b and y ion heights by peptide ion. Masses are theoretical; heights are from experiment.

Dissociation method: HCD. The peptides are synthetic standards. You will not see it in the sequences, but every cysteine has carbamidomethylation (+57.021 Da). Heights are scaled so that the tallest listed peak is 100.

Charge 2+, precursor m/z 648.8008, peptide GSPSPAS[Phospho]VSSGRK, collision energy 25
145.061  1% b2
147.113  3% y1
329.146  7% b4
360.235  2% y3
447.267  3% y4
484.732  33% y9++
497.235  2% b6
534.299  9% y5
576.774  100% y11++
620.290  2% y12++
633.368  4% y6
800.366  3% y7
968.456  19% y9
1055.488  6% y10
1152.541  2% y11

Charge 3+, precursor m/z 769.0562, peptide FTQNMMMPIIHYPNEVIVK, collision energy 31
147.113  28% y1
246.181  34% y2
249.123  20% b2
359.265  16% y3
377.182  3% b3
458.334  9% y4
481.271  2% y8++
491.225  10% b4
549.801  22% y9++
606.343  10% y10++
622.265  9% b5
662.885  2% y11++
701.419  2% y6
711.411  100% y12++
776.931  33% y13++
798.472  82% y7
842.452  28% y14++
907.972  20% y15++
961.535  51% y8
964.993  24% y16++
1029.023  6% y17++
1079.547  6% y18++
1098.594  46% y9
1211.678  19% y10
1324.762  3% y11
1421.815  38% y12
1552.856  5% y13

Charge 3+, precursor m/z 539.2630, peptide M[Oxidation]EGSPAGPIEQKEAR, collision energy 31
175.119  3% y1
246.156  15% y2
277.085  17% b2
316.180  2% y5++
334.107  5% b3
375.199  6% y3
380.701  2% y6++
421.139  8% b4
485.769  16% y8++
503.294  7% y4
514.280  37% y9++
549.799  18% y10++
598.325  100% y11++
631.352  11% y5
641.841  14% y12++
646.250  5% b7
670.352  33% y13++
734.873  6% y14++
760.395  15% y6
873.479  4% y7
970.532  8% y8
1027.553  9% y9
1098.590  4% y10

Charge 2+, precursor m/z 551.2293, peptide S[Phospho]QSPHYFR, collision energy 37
175.119  29% y1
311.658  22% y4++
322.187  20% y2
360.185  22% y5++
485.251  77% y3
622.310  38% y4
719.362  100% y5
806.394  6% y6

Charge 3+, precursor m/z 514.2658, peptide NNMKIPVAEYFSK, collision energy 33
147.113  20% y1
229.093  22% b2
234.145  30% y2
349.686  7% b6++
360.134  15% b3
381.213  28% y3
470.742  20% y8++
488.229  11% b4
527.284  3% y9++
544.277  44% y4
591.332  4% y10++
601.313  43% b5
673.319  35% y5
744.356  100% y6
797.434  6% b7
843.425  15% y7
940.477  34% y8
1053.562  5% y9

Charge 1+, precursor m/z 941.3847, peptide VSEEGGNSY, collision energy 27
182.081  2% y1
187.108  11% b2
269.113  18% y2
383.156  18% y3
440.178  11% y4
445.193  42% b4
497.199  58% y5
502.214  26% b5
559.236  35% b6
626.242  57% y6
673.279  96% b7
755.284  37% y7
760.311  100% b8
842.316  21% y8